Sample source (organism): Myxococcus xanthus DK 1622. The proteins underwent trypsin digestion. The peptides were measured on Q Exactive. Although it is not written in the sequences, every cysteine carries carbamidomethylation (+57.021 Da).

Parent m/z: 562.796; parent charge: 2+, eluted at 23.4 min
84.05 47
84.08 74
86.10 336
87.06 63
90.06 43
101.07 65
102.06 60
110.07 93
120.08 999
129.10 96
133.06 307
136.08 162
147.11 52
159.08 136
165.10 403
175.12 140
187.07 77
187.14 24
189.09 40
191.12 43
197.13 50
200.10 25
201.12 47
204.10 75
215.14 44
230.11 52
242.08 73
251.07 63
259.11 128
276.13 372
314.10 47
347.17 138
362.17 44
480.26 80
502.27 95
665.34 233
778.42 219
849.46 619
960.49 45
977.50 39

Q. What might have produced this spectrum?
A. FQALYQQAR (confidence 99%)

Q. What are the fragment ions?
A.
175.12	y1
502.27	y4
665.34	y5
778.42	y6
849.46	y7
276.13	b2
347.17	b3
960.49	y8-NH3
259.11	b2-NH3
200.10	QA internal
84.05	imm Q-NH3
86.10	imm L/I
101.07	imm Q
120.08	imm F
136.08	imm Y

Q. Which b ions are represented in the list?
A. b2 and b3.

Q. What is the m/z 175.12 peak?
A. m/z 175.12 is due to y1, that is, the last residue (R), charge 1+.

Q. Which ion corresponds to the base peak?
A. It is imm F at m/z 120.08: the immonium ion of phenylalanine.

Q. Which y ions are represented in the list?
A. y1, y4, y5, y6 and y7.